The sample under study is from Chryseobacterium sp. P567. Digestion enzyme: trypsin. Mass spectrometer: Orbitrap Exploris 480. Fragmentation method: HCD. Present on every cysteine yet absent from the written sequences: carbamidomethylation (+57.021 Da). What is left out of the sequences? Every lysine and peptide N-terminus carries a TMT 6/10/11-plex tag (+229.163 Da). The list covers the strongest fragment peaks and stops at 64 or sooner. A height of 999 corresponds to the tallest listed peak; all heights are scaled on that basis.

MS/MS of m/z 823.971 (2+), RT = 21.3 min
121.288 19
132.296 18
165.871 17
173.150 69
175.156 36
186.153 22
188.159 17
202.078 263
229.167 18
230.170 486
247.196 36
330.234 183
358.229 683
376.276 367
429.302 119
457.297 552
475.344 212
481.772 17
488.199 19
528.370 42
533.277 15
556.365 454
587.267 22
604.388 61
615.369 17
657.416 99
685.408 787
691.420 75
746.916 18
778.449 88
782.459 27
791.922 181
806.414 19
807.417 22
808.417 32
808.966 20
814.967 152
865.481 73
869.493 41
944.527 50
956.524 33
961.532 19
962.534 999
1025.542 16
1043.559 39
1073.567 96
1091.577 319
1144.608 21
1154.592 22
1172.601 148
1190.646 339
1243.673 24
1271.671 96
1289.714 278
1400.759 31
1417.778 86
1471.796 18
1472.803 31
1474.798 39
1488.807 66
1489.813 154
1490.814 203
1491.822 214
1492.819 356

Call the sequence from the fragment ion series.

The precursor ion (m/z 823.971, charge 2+) has a neutral mass of 1645.927 Da.

The y series goes from the C-terminus, and its starting value is water plus a proton (19.018):
y1 376.276: +357.258 = K(+229.16)
y2 475.344: +99.068 = V
y3 604.388: +129.044 = E
y4 691.420: +87.032 = S
y5 778.449: +87.029 = S
y6 865.481: +87.032 = S
y7 962.534: +97.053 = P
y8 1091.577: +129.043 = E
y9 1190.646: +99.069 = V
y10 1289.714: +99.068 = V
Going from the last y ion to the whole peptide (MH+): 357.22 = Q with the terminal +229.16

The b series goes from the N-terminus, and its starting value is a proton (1.007):
b1 358.229: +357.222 = Q with the terminal +229.16
b2 457.297: +99.068 = V
b3 556.365: +99.068 = V
b4 685.408: +129.043 = E
b5 782.459: +97.051 = P
b6 869.493: +87.034 = S
b7 956.524: +87.031 = S
b8 1043.559: +87.035 = S
b9 1172.601: +129.042 = E
b10 1271.671: +99.070 = V
From the last b ion to the whole peptide (MH+ - H2O): 357.25 = K(+229.16)

Result: QVVEPSSSEVK, 1645.929 Da (calculated).

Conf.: high, 99%
Assignments: 230.17 tag ion; 330.23 a1; 358.23 b1; 376.28 y1; 429.30 a2; 457.30 b2; 475.34 y2; 481.77 y7^2; 488.20 int(PSSSE); 528.37 a3; 556.37 b3; 587.27 int(PSSSEV); 604.39 y3; 657.42 a4; 685.41 b4; 691.42 y4; 778.45 y5; 782.46 b5; 814.97 precursor-H2O^2; 865.48 y6; 869.49 b6; 944.53 y7-H2O; 956.52 b7; 962.53 y7; 1025.54 b8-H2O; 1043.56 b8; 1073.57 y8-H2O; 1091.58 y8; 1144.61 a9; 1154.59 b9-H2O; 1172.60 b9; 1190.65 y9; 1243.67 a10; 1271.67 b10; 1289.71 y10